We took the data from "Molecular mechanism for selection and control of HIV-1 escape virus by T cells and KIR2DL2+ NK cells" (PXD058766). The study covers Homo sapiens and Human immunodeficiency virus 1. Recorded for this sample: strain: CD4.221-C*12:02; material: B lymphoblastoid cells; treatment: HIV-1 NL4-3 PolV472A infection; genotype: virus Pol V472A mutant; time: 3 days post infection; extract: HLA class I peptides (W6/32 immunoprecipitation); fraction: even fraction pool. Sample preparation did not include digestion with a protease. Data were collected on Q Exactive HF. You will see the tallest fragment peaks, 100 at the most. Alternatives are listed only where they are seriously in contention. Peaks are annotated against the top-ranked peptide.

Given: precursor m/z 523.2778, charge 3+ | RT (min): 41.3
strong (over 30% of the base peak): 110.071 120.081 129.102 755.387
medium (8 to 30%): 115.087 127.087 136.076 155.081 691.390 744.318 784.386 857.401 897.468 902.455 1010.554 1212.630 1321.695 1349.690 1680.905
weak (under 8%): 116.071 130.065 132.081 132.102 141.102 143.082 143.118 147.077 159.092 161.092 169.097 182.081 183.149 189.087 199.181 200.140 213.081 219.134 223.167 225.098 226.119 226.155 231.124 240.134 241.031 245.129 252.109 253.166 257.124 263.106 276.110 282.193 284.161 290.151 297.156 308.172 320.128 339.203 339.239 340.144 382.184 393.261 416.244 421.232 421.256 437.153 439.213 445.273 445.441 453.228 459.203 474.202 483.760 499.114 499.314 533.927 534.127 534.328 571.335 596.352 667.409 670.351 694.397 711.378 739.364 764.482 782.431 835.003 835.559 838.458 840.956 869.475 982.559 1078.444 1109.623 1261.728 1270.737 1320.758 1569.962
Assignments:
m/z 219.134: y2 +VT
m/z 459.203: y4 +CH
m/z 155.081: b2 +GP
m/z 784.386: b7
m/z 897.468: b8 +L
m/z 1010.554: b9 +L
m/z 1109.623: b10 +V
m/z 1212.630: b11 +C
m/z 1349.690: b12 +H
m/z 127.087: a2
m/z 869.475: a8
m/z 982.559: a9
m/z 1321.695: a12
m/z 339.203: int(PLQ)
m/z 340.144: int(VCH)
m/z 439.213: int(VCHV)
m/z 453.228: int(LVCH)
m/z 110.071: immonium H
Suggested sequence: GPLQHHNLLVCHVT (confident, 99%)
Calculated mass: 1566.8089 Da
Error: +1.7 ppm
Order taken from the database: G1-P2, L3-N7, V13-T14